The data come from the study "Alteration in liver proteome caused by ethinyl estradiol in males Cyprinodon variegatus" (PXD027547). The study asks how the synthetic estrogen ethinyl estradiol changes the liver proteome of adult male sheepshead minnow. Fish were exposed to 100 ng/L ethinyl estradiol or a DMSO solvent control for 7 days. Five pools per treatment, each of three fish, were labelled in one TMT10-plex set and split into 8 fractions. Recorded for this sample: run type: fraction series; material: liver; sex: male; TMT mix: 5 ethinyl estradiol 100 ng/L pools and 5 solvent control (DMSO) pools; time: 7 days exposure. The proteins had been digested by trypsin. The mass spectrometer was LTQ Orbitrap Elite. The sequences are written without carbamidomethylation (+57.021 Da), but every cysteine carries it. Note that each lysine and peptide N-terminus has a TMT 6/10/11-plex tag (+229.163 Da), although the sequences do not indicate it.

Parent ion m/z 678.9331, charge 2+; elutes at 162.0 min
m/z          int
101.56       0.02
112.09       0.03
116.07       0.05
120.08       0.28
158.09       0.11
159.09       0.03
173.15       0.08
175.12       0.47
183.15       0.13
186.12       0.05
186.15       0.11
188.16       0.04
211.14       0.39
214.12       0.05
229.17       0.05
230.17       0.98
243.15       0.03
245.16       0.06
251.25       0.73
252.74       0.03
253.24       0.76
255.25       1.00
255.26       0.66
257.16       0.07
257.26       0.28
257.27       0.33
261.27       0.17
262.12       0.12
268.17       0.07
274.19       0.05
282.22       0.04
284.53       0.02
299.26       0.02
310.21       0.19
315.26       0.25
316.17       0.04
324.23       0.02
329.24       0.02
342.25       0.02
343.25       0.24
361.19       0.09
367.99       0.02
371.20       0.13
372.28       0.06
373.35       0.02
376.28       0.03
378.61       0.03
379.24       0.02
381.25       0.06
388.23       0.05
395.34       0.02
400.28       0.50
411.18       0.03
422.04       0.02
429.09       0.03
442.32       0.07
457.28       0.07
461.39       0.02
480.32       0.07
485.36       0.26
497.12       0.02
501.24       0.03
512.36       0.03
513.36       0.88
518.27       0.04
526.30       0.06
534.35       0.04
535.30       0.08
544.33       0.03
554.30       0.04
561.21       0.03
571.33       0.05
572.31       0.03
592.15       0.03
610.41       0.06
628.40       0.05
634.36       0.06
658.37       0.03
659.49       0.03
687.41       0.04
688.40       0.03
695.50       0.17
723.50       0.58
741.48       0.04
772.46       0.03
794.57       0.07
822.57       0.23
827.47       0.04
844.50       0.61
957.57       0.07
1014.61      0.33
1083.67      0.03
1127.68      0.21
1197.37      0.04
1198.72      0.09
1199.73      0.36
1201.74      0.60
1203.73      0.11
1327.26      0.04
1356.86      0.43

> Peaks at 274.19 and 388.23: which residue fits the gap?
The step is 114.04; asparagine (N) has residue mass 114.04 and matches it.

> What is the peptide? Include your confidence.
1. LGLPLVFNVR	0.99

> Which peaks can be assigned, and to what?
112.09,imm. R-NH3
120.08,imm. F
158.09,y(1)-NH3
175.12,y(1)
230.17,cleaved tag
257.16,y(2)-NH3
268.17,GLP internal
274.19,y(2)
310.21,PLV internal
315.26,a(1)
324.23,LPL internal
343.25,b(1)
361.19,VFN internal
371.20,y(3)-NH3
372.28,a(2)
381.25,GLPL internal
388.23,y(3)
400.28,b(2)
457.28,PLVF internal
485.36,a(3)
513.36,b(3)
518.27,y(4)-NH3
535.30,y(4)
571.33,PLVFN internal
610.41,b(4)
634.36,y(5)
695.50,a(5)
723.50,b(5)
794.57,a(6)
822.57,b(6)
827.47,y(7)-NH3
844.50,y(7)
1014.61,y(9)
1083.67,b(8)
1356.86,parent